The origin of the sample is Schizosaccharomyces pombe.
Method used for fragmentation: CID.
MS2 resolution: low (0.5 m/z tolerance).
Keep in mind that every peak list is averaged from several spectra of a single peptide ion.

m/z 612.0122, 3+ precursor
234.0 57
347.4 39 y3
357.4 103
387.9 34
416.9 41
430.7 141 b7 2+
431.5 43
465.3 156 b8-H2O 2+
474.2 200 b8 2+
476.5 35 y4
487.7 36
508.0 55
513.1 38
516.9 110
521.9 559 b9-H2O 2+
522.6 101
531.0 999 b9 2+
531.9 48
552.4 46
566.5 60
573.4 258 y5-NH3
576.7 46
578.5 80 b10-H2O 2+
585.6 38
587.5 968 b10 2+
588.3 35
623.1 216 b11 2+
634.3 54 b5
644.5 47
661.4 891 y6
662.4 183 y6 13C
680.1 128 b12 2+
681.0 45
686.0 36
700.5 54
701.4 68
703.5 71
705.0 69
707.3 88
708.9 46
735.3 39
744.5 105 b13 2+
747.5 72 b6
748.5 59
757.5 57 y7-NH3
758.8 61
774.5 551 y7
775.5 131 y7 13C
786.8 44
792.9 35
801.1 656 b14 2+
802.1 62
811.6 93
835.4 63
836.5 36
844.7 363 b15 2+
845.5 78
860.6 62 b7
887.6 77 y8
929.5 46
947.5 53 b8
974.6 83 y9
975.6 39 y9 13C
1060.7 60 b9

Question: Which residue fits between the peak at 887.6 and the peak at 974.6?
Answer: The residue matching the gap of 87.0 is serine (S), residue mass 87.0.

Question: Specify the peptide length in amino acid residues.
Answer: It has 16 residues.

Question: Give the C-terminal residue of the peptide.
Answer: K, that is, lysine.

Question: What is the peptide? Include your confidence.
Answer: YHHPVLLSLLANEISK
Conf.: 0.99

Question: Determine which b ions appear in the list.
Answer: b5, b6, b7, b8, b9, b10, b11, b12, b13, b14 and b15.

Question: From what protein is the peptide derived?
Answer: Aspartyl aminopeptidase 1 (ape4, O36014), residues 207 to 222.